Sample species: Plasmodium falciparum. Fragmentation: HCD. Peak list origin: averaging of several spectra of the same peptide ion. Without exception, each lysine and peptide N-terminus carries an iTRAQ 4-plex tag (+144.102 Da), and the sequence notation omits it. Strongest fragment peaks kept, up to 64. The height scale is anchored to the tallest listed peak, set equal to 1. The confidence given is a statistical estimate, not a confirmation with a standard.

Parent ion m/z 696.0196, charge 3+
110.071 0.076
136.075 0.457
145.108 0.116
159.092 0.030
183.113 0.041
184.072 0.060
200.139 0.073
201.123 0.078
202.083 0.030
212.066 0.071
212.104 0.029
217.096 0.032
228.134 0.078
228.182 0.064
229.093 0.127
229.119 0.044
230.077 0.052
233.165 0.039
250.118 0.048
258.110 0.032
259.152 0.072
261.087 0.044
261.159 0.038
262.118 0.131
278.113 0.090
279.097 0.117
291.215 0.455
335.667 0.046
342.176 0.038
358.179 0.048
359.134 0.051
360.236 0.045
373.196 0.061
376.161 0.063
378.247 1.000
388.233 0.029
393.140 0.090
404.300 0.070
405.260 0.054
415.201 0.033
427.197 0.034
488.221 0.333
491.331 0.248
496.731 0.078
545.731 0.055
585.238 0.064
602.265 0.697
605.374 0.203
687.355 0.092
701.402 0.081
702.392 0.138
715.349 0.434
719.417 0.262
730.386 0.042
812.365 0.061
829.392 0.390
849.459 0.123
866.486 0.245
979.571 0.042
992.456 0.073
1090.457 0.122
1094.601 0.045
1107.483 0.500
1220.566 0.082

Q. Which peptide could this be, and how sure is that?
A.
1. NNDNINYDIFNNISK (high, 99%)

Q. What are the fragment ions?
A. 136.075 = Imm-Y, 145.108 = tag ion, 183.113 = internal-IS-H2O, 200.139 = internal-NI-CO, 201.123 = internal-IS, 202.083 = internal-ND-CO, 228.134 = internal-NI, 229.093 = internal-NN, 229.119 = internal-DI, 230.077 = internal-ND, 233.165 = internal-IF-CO, 250.118 = internal-NY-CO, 259.152 = b1, 261.159 = internal-IF, 262.118 = internal-FN, 278.113 = internal-NY, 279.097 = internal-YD, 291.215 = y1, 342.176 = internal-NIN, 360.236 = y2-H2O, 373.196 = b2, 376.161 = internal-FNN, 378.247 = y2, 393.140 = internal-NYD, 488.221 = b3, 491.331 = y3, 585.238 = b4-NH3, 602.265 = b4, 605.374 = y4, 687.355 = a5, 701.402 = y5-H2O, 702.392 = y5-NH3, 715.349 = b5, 719.417 = y5, 812.365 = b6-NH3, 829.392 = b6, 849.459 = y6-NH3, 866.486 = y6, 979.571 = y7, 992.456 = b7, 1090.457 = b8-NH3, 1094.601 = y8, 1107.483 = b8, 1220.566 = b9

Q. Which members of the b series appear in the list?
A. b1, b2, b3, b4, b5, b6, b7, b8 and b9.

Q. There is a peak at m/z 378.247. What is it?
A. At m/z 378.247 the ion is y2, which denotes the last 2 residues (SK), charge 1+.

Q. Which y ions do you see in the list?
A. y1, y2, y3, y4, y5, y6, y7 and y8.